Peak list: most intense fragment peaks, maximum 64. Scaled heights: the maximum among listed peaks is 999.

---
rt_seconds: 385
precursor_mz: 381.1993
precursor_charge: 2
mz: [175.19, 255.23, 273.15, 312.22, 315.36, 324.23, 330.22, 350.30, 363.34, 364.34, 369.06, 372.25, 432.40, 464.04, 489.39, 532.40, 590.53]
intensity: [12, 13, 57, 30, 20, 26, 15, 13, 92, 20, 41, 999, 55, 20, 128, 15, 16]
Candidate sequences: {"GGGTGGSIR": "99%"}
Modified residues: none
Calculated mass: 760.3828 Da
Error: +1.7 ppm
Backbone bonds with an ion: 4 of 8
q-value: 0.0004
Order not fixed by the main ion series: G3-T4, G6-I8
What each peak is:
ion	m/z
y1 +R	175.19
y4 +GSI	432.40
y5 +G	489.39
y7++ +GT	324.23
b4	273.15
b5 +G	330.22
b4-H2O	255.23
b5-H2O	312.22
prec-H2O++	372.25

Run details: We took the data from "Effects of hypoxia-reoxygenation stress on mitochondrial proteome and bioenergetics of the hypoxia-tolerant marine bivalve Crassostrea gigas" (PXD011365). Sample source (organism): Magallana gigas. The sample: material: gill mitochondria. For digestion, trypsin was used. Spectra were acquired by CID fragmentation. Fragment tolerance: 0.5 m/z.